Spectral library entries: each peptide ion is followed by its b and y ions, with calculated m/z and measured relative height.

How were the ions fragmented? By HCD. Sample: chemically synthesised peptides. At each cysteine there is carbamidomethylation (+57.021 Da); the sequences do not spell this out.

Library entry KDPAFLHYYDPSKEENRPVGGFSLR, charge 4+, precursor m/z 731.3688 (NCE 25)
175.119	4	y1
244.129	38	b2
341.182	1	b3
405.219	14	b7²⁺
412.219	2	b4
486.751	10	b8²⁺
496.935	2	y13³⁺
551.809	10	y10²⁺
558.297	60	y15³⁺
559.287	8	b5
568.282	5	b9²⁺
596.639	3	y16³⁺
616.331	4	y11²⁺
625.796	23	b10²⁺
650.994	3	y17³⁺
672.372	7	b6
680.852	6	y12²⁺
697.669	3	b17³⁺
705.348	11	y18³⁺
744.900	3	y13²⁺
751.035	10	y19³⁺
781.886	1	b13²⁺
788.416	3	y14²⁺
788.729	5	y20³⁺
809.430	5	b7
832.468	3	y8
836.942	37	y15²⁺
837.752	6	y21³⁺
846.407	1	b14²⁺
861.431	3	y22³⁺
879.091	3	b23³⁺
893.782	79	y23³⁺
894.455	100	y16²⁺
932.124	31	y24³⁺
972.494	1	b8
975.987	11	y17²⁺
1057.519	8	y18²⁺
1126.048	3	y19²⁺
1250.584	7	b10

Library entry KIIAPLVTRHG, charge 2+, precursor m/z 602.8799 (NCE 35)
213.098	6	y2
242.186	17	b2
355.270	11	b3
390.230	24	y7²⁺
425.748	5	y8²⁺
426.307	18	b4
470.247	6	y4
482.290	3	y9²⁺
569.315	9	y5
682.399	5	y6
779.452	100	y7
850.489	49	y8
963.573	54	y9
1076.657	12	y10

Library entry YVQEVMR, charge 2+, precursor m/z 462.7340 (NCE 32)
175.119	39	y1
263.139	4	b2
306.159	8	y2
405.228	17	y3
534.270	33	y4
662.329	100	y5
761.397	20	y6

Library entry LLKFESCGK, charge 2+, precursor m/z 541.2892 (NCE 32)
147.113	4	y1
204.134	7	y2
227.175	12	b2
355.270	2	b3
364.158	9	y6²⁺
364.165	9	y3
428.205	86	y7²⁺
451.197	26	y4
484.747	26	y8²⁺
502.339	7	b4
580.240	28	y5
631.381	2	b5
718.413	1	b6
727.308	100	y6
855.403	60	y7
878.444	1	b7
935.466	1	b8
968.487	8	y8

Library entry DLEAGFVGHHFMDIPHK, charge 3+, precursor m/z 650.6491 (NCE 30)
147.113	24	y1
191.116	4	y3²⁺
229.118	100	b2
284.172	17	y2
358.161	51	b3
381.224	64	y3
429.198	8	b4
444.226	3	y7²⁺
486.219	4	b5
494.309	30	y4
512.755	7	y8²⁺
581.285	9	y9²⁺
609.336	8	y5
609.795	24	y10²⁺
659.330	27	y11²⁺
732.864	20	y12²⁺
740.376	13	y6
761.375	69	y13²⁺
789.378	5	b8
796.893	86	y14²⁺
861.414	71	y15²⁺
887.444	11	y7
1024.503	13	y8
1341.604	8	b12

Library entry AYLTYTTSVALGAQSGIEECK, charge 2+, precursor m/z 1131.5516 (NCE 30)
235.108	35	b2
307.143	12	y2
449.239	12	b4
565.229	16	y4
822.366	38	y7
950.425	10	y8
1021.462	10	y9
1078.483	100	y10
1191.567	39	y11
1262.604	59	y12
1361.673	14	y13
1448.705	12	y14
1549.753	14	y15
1650.800	12	y16

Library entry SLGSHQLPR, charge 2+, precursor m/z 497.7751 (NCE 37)
175.119	100	y1
201.123	7	b2
272.172	17	y2
325.690	10	y5²⁺
397.717	8	y7²⁺
513.314	13	y4
650.373	9	y5
794.427	39	y7

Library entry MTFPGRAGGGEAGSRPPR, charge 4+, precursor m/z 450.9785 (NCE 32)
175.119	10	y1
233.095	8	b2
272.172	2	y2
335.193	2	y6²⁺
369.224	7	y3
370.712	25	y7²⁺
435.233	2	y8²⁺
442.232	10	y14³⁺
474.583	100	y15³⁺
520.765	3	y11²⁺
523.606	92	y16³⁺
556.284	7	y12²⁺
557.289	85	y17³⁺
634.334	2	y13²⁺
711.371	5	y15²⁺

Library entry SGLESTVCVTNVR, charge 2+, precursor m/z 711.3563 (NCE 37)
145.061	8	b2
175.119	24	y1
258.145	36	b3
274.187	7	y2
374.692	1	y6²⁺
387.187	14	b4
388.230	13	y3
474.219	2	b5
489.278	28	y4
588.346	26	y5
748.377	100	y6
847.445	58	y7
948.493	50	y8
1035.525	97	y9
1164.568	41	y10